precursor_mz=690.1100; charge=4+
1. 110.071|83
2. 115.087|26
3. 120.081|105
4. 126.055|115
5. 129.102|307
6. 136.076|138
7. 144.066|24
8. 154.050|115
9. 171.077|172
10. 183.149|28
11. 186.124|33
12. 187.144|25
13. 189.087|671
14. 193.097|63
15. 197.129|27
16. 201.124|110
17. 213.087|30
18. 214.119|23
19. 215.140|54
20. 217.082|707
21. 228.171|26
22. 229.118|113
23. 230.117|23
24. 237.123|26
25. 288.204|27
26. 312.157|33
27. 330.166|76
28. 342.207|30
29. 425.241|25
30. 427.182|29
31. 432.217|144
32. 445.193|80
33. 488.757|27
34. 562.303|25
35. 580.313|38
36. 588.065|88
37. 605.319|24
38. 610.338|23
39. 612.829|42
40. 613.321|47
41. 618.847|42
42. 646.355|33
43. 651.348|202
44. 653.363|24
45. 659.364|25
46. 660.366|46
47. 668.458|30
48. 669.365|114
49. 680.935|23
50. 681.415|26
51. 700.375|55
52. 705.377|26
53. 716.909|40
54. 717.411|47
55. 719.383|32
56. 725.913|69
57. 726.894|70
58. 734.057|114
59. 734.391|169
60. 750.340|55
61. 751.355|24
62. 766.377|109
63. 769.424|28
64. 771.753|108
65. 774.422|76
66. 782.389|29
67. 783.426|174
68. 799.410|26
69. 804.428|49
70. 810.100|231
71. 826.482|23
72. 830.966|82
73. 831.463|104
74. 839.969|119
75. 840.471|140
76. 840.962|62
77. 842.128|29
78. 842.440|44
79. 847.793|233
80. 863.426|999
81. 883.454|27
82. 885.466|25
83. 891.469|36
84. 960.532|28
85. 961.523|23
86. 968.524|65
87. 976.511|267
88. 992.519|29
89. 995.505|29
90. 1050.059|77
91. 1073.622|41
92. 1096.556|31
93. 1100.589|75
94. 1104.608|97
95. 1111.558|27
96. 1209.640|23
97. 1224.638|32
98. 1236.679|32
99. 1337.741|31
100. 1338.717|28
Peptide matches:
1) SELDLTYGNRYKNVKLPDAYERL (near certain)
Calculated mass: 2756.4133 Da | Precursor mass error: -0.9 ppm | Explained intensity: 60% | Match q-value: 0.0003 | Source protein: Glucose-6-phosphate 1-dehydrogenase (G6PD, P11413) | Species: Homo sapiens | Neutral mass: 2756.411 Da | Residues the ladder does not order: S1-E2, G8-K12, N13-V14, Y20-E21, R22-L23
Ions assigned:
  136.076 Imm-Y
  186.124 internal NV-CO
  187.144 internal LT-CO
  189.087 a2
  197.129 internal LT-H2O
  201.124 internal LD-CO
  213.087 internal PD
  214.119 internal NV
  215.140 internal LT
  217.082 b2
  228.171 internal VK
  229.118 internal LD
  288.204 y2
  312.157 b3-H2O
  330.166 b3
  427.182 b4-H2O
  432.217 y7++
  445.193 b4
  488.757 y8++
  562.303 y4-H2O
  580.313 y4
  651.348 y5
  659.364 y11++
  700.375 y17+++
  734.057 y18+++
  734.391 y18+++ isotope
  766.377 y6
  771.753 y19+++
  810.100 y20+++
  847.793 y21+++
  863.426 y7
  891.469 b15++
  968.524 y16++
  976.511 y8
  1050.059 y17++
  1100.589 y18++
  1104.608 y9

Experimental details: The study covers Escherichia coli and Homo sapiens. Experimental condition: strain: A549; material: cells. Note that the peptides were measured with no protease digestion. MS instrument: Orbitrap Exploris 480 | fragmentation: HCD.